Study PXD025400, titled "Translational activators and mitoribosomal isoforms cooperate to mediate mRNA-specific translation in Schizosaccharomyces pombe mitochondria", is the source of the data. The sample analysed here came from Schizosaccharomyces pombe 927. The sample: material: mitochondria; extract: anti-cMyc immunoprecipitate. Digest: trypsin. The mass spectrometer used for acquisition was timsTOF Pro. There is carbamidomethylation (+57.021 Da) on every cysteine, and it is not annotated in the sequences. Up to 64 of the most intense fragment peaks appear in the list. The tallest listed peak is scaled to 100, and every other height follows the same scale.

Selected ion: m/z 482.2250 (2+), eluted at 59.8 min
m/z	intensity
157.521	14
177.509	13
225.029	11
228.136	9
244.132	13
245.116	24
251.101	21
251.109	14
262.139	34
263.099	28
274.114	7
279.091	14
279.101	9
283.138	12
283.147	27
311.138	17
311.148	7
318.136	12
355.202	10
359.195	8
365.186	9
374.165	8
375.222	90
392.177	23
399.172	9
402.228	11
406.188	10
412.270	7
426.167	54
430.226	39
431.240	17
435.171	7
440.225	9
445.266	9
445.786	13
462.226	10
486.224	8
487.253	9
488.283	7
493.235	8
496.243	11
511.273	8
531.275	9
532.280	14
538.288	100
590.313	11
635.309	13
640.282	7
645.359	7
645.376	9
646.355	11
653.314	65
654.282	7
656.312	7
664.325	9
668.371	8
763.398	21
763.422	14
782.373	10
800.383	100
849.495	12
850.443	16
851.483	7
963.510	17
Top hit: YFDYLDK
How sure: 99%
Formula: C47H62N8O14; Calculated monoisotopic mass: 962.4385 Da; Mass error: -3.2 ppm; Cleavages seen: 5 of 6; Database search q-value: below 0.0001; Protein match: O-glycoside alpha-1,2-mannosyltransferase omh1 (omh1, O60160); Location: 294-300; Measured neutral mass: 962.435 Da
Peak assignments: y2 (262.14); y3 (375.22); y4 (538.29); y5 (653.31); y6 (800.38); b2 (311.14); b3 (426.17); y2-18 (244.13); y2-17 (245.12); y5-18 (635.31); y6-18 (782.37); y6-17^2 (392.18); a2 (283.15)